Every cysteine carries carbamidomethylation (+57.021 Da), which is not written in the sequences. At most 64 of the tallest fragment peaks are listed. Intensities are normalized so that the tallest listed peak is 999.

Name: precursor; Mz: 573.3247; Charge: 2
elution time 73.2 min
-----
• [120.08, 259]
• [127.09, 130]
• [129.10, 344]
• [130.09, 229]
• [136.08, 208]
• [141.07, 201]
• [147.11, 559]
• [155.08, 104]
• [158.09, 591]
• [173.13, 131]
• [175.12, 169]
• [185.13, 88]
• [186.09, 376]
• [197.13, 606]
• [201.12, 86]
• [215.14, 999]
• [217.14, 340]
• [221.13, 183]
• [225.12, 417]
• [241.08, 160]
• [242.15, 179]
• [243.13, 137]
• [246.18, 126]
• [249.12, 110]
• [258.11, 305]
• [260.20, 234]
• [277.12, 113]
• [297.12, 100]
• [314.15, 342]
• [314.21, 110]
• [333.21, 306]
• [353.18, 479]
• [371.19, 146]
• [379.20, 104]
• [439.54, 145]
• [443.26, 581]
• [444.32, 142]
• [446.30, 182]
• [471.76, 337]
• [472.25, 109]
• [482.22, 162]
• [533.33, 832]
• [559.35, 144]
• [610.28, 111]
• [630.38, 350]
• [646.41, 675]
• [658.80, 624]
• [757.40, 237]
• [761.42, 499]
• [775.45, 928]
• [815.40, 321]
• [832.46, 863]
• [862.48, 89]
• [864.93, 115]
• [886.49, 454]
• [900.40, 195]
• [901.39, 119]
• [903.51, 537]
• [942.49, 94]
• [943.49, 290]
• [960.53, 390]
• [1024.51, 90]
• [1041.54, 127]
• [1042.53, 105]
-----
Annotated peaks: 147.11 [y1 +K]; 246.18 [y2 +V]; 333.21 [y3 +S]; 446.30 [y4 +L]; 533.33 [y5 +S]; 646.41 [y6 +L]; 775.45 [y7 +E]; 903.51 [y8 +Q]; 243.13 [b2 +EL]; 371.19 [b3 +Q]; 129.10 [y1-18]; 130.09 [y1-17]; 886.49 [y8-17]; 443.26 [y8-18(2+)]; 225.12 [b2-18]; 353.18 [b3-18]; 482.22 [b4-18]; 215.14 [a2]; 173.13 [int(LS-28)]; 201.12 [int(LS)]; 242.15 [int(LQ)]; 258.11 [int(QE)]; 314.21 [int(LSL)]
Shortlist:
1. ELQELSLSVK [confident]
Mods: none | Error: +0.8 ppm | Matched intensity: 47% | Bonds covered: 8 of 9 | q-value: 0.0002 | Protein's organism: Cricetulus griseus | Measured neutral mass: 1144.635 Da | Stretches of unproven order: E1-L2
Apparently also in the isolation window: NAQAMADALLK [z=2] - 186.09 [b2]; 260.20 [y2]; 314.15 [b3]; 444.32 [y4]; 559.35 [y5]; 630.38 [y6]; 761.42 [y7]; 832.46 [y8]

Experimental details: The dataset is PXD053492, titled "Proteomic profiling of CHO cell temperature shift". Sampled organism(s): Cricetulus griseus. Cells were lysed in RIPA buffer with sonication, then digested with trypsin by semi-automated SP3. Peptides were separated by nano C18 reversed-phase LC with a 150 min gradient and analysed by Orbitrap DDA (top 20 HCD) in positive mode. Experimental condition: strain: CHO-K1 (monoclonal antibody producing); material: cells; medium: SFM-II; treatment: temperature shift to 31 °C. Digestion enzyme: trypsin. These are HCD spectra acquired on Orbitrap Eclipse.